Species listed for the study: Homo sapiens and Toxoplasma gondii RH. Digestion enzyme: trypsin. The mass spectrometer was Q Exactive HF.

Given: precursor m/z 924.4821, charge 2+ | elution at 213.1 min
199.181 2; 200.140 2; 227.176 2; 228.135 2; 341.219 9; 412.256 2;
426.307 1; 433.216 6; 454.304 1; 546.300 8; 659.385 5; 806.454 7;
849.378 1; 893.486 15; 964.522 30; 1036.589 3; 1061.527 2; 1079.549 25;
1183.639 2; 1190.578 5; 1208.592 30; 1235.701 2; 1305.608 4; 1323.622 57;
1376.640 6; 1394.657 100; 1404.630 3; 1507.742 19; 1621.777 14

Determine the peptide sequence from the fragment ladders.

The precursor has m/z 924.4821 and charge 2+, which gives a neutral mass of 1846.950 Da.

y series, read from the C-terminus, beginning at water plus a proton (19.018):
y ion 433.216: +414.198 = residues left unassigned
y ion 546.300: +113.084 = L/I
y ion 659.385: +113.085 = L/I
y ion 806.454: +147.069 = F
y ion 893.486: +87.032 = S
y ion 964.522: +71.036 = A
y ion 1079.549: +115.027 = D
y ion 1208.592: +129.043 = E
y ion 1323.622: +115.030 = D
y ion 1394.657: +71.035 = A
y ion 1507.742: +113.085 = L/I
y ion 1621.777: +114.035 = N
From the last y ion to the intact peptide (MH+): 226.18 = a gap consistent with L/I + L/I

b ions, from the N-terminus, starting at a proton (1.007):
b2 227.176: +226.169 = a gap consistent with L/I + L/I
b3 341.219: +114.043 = N
b4 454.304: +113.085 = L/I

Combined: [226.169 Da]NLADEDASFLL[414.198 Da]. These steps give only the mass of each gap. L is written for L/I.

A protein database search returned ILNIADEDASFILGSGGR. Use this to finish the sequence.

Gap 226.169 -> IL (226.168)
Gap 414.198 -> GSGGR (414.198)
Peptide mass: 1846.942 Da (calculated).

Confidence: near certain
Annotated peaks:
a2	199.18
int LN-CO	200.14
b2	227.18
int LN	228.14
b3	341.22
int LNIA	412.26
a4	426.31
y5	433.22
b4	454.30
y6	546.30
y7	659.39
y8	806.45
y9	893.49
y10	964.52
y11	1079.55
y12-H2O	1190.58
y12	1208.59
y13-H2O	1305.61
y13	1323.62
y14-H2O	1376.64
y14	1394.66
y15	1507.74
y16	1621.78